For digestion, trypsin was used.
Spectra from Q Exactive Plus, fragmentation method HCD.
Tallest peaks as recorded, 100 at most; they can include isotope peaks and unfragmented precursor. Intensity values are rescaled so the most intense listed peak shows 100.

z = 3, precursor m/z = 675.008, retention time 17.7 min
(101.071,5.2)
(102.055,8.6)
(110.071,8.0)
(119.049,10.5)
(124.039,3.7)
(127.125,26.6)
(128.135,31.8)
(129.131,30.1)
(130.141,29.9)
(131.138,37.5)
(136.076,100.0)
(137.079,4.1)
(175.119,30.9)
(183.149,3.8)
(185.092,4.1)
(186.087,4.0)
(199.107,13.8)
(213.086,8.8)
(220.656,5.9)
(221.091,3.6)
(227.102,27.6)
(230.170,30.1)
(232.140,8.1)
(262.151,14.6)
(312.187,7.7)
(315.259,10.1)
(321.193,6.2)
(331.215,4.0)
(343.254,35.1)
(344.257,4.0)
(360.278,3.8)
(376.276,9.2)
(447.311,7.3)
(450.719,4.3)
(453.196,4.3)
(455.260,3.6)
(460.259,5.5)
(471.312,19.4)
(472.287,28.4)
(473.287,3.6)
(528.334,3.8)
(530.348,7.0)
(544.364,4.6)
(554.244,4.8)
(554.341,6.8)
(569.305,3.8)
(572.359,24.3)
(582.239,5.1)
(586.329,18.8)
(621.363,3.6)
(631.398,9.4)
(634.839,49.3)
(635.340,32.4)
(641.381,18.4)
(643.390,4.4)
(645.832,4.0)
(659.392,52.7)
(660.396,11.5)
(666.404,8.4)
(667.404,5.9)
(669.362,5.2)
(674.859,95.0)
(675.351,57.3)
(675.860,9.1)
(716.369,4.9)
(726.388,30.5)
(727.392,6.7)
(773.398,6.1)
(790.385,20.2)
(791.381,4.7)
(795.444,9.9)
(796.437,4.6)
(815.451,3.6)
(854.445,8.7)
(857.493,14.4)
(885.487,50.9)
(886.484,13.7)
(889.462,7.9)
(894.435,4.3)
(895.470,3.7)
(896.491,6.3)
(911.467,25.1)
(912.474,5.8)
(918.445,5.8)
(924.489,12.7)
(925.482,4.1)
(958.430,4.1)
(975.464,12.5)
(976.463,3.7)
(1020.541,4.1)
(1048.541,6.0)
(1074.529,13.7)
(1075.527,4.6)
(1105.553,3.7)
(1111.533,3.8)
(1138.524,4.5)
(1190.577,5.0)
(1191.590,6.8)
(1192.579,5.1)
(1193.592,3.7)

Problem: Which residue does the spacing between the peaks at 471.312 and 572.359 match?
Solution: Observed difference: 101.047. Matching residue: threonine (T). Residue mass: 101.048.

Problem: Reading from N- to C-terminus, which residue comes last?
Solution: Residue: arginine (R).

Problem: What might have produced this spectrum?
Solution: (+229.16)-LQTSPEYGQGM(+15.99)NPISR [99%]

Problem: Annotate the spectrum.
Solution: 101.071 immonium Q, 102.055 immonium E, 127.125 reporter, 128.135 reporter, 129.131 reporter, 130.141 reporter, 131.138 reporter, 136.076 immonium Y, 137.079 immonium Y iso1, 175.119 y1, 185.092 SP internal, 186.087 GQ internal, 199.107 PE-CO internal, 221.091 YG internal, 227.102 PE internal, 230.170 cleaved tag, 262.151 y2, 315.259 a1, 343.254 b1, 344.257 b1 iso1, 450.719 y8-H2O++, 455.260 y4-NH3, 471.312 b2, 472.287 y4, 473.287 y4 iso1, 544.364 a3, 569.305 y5-NH3, 572.359 b3, 586.329 y5, 631.398 a4, 641.381 b4-H2O, 659.392 b4, 660.396 b4 iso1, 669.362 y6-CH4SO, 726.388 y7-CH4SO, 727.392 y7-CH4SO iso1, 790.385 y7, 854.445 y8-CH4SO, 857.493 a6, 885.487 b6, 886.484 b6 iso1, 911.467 y9-CH4SO, 912.474 y9-CH4SO iso1, 918.445 y8, 958.430 y9-NH3, 975.464 y9, 976.463 y9 iso1, 1048.541 b7, 1074.529 y10-CH4SO, 1075.527 y10-CH4SO iso1, 1138.524 y10